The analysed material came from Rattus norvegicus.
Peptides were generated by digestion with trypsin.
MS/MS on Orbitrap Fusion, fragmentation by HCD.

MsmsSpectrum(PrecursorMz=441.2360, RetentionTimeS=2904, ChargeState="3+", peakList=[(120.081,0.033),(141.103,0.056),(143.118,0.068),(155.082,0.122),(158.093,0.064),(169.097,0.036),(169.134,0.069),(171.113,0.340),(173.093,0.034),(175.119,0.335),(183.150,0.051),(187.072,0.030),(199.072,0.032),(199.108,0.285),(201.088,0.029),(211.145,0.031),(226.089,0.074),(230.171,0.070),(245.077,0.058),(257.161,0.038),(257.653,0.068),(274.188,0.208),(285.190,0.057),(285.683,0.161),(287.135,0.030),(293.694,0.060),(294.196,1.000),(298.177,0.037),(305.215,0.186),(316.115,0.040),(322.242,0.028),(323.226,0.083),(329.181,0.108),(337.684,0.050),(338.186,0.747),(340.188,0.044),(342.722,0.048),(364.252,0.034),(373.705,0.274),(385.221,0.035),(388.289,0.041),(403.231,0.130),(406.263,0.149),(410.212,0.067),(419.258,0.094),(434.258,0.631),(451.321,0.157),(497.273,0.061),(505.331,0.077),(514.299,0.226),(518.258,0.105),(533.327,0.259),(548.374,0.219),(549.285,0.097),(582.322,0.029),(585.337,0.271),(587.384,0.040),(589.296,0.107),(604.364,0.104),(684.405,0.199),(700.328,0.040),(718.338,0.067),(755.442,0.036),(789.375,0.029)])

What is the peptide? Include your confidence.
1. [+304.2071]-EVAEADEVR	firm, 99%

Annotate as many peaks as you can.
158.093 (y_1-NH3), 175.119 (y_1), 257.161 (y_2-NH3), 274.188 (y_2), 305.215 (cleaved tag), 316.115 (EAD internal), 385.221 (y_3-H2O), 403.231 (y_3), 406.263 (a_1), 434.258 (b_1), 505.331 (a_2), 518.258 (y_4), 533.327 (b_2), 589.296 (y_5), 604.364 (b_3), 700.328 (y_6-H2O), 718.338 (y_6), 789.375 (y_7)